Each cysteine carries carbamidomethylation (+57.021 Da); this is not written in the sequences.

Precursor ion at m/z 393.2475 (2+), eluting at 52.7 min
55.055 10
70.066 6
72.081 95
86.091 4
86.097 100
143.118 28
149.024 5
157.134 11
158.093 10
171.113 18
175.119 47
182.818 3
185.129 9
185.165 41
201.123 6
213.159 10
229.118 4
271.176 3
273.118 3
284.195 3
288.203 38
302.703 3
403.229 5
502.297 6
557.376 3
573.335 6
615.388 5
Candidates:
* VIAVDLR | 75%
* VLAVDLR | 10%
* VALVLDR | 10%
Matched peaks, assuming the first:
175.119	y1
288.203	y2
403.229	y3
502.297	y4
573.335	y5
213.159	b2
284.195	b3
158.093	y1-NH3
271.176	y2-NH3
185.165	a2
143.118	internal AV-CO
157.134	internal IA-CO
171.113	internal AV
185.129	internal IA
201.123	internal DL-CO
229.118	internal DL
72.081	imm(V)
86.097	imm(L/I)

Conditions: The sample is from Microbacterium sp. LEw-1055. Sample details: strain: Viu22. Proteolysis was carried out with trypsin. The data come from Q Exactive HF.